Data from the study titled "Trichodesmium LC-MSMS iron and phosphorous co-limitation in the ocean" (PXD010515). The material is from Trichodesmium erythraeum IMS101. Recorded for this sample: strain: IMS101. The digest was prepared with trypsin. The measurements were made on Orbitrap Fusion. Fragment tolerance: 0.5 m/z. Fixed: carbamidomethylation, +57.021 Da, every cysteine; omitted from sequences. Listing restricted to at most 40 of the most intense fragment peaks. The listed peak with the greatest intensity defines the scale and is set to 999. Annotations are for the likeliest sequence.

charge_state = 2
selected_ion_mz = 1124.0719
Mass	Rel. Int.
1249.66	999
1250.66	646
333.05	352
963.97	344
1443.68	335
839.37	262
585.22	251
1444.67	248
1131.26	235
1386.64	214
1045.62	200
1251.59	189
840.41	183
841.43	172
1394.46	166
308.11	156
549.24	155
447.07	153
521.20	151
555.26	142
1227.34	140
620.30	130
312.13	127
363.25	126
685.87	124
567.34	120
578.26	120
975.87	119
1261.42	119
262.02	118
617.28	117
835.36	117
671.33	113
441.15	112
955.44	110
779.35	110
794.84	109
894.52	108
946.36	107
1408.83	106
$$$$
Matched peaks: y8 839.37; y12 1249.66; y13 1386.64; y14 1443.68; b2 308.11; b4 549.24; b5 620.30; b13 1408.83; a4 521.20; y8 iso1 840.41; y12 iso1 1250.66; y14 iso1 1444.67
Shortlist:
#1 FCIQAAIGHPLTVYGTGGQTR	90%
Molecular formula: C99H155N29O29S
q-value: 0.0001
Protein match: UDP-sulfoquinovose synthase (Tery_0398, Q119G0)
Protein positions: 247-267
Organism: Trichodesmium erythraeum
Measured neutral mass: 2246.129 Da
Order not fixed by the main ion series: F1-C2, I3-Q4, A6-I7, P10-V13, Y14-R21